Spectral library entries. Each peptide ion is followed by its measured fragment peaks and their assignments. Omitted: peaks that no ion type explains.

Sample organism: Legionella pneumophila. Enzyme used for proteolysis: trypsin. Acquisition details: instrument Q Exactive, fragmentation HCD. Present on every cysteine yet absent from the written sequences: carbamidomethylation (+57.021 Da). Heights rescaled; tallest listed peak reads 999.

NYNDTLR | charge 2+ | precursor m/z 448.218
  136.076   542 = Imm-Y
  158.093   30 = y1-NH3
  175.119   235 = y1
  250.119   774 = a2
  261.087   95 = b2-NH3
  271.177   28 = y2-NH3
  278.114   123 = b2
  288.203   106 = y2
  389.251   319 = y3
  486.268   45 = y4-H2O
  504.278   281 = y4
  600.311   57 = y5-H2O
  601.295   157 = y5-NH3
  618.322   999 = y5
  781.386   124 = y6
ID confidence: 99%

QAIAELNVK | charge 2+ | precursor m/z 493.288
  129.102   318 = y1-H2O
  130.086   139 = y1-NH3
  147.113   371 = y1
  172.108   221 = a2
  182.092   368 = b2-H2O
  183.076   136 = b2-NH3
  200.103   288 = b2
  201.087   152 = internal-AE
  215.139   295 = internal-EL-CO
  228.134   121 = internal-LN
  243.134   162 = internal-EL
  246.181   129 = y2
  296.160   271 = b3-NH3
  360.224   139 = y3
  473.308   340 = y4
  484.283   300 = p-H2O++
  495.256   205 = b5-H2O
  602.350   412 = y5
  608.340   134 = b6-H2O
  673.388   999 = y6
  722.383   273 = b7-H2O
  786.472   483 = y7
ID confidence: 99%

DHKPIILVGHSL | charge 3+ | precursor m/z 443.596
  110.072   999 = Imm-H
  201.124   373 = y2-H2O
  253.093   763 = b2
  294.156   376 = internal-VGH
  356.193   350 = y3
  381.188   449 = b3
  395.205   309 = y4-H2O
  413.215   597 = y4
  494.273   671 = y5-H2O
  512.284   912 = y5
  591.326   486 = b5
  607.357   342 = y6-H2O
  625.368   717 = y6
  704.410   304 = b6
ID confidence: 99%